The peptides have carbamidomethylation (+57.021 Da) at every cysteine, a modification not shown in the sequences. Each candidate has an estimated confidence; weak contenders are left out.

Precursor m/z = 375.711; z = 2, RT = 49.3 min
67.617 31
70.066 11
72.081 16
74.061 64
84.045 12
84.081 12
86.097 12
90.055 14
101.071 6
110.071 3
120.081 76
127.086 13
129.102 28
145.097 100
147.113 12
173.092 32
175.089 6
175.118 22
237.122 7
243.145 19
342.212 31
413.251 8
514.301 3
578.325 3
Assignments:
* 72.08 = immonium V
* 74.06 = a1
* 84.08 = immonium K-NH3
* 90.06 = y1
* 120.08 = immonium F
* 145.10 = a2
* 173.09 = b2
* 237.12 = y2
* 243.15 = int(NK)
* 342.21 = int(NKV)
* 413.25 = int(ANKV)
* 514.30 = b5
* 578.33 = y5
Hits:
  TANKVFA (75%)
Measured neutral mass: 749.407 Da

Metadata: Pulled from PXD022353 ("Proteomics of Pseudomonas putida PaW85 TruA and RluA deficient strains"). Taxon: Pseudomonas putida KT2440. The protease here was trypsin. Mass spectrometer used: LTQ Orbitrap XL.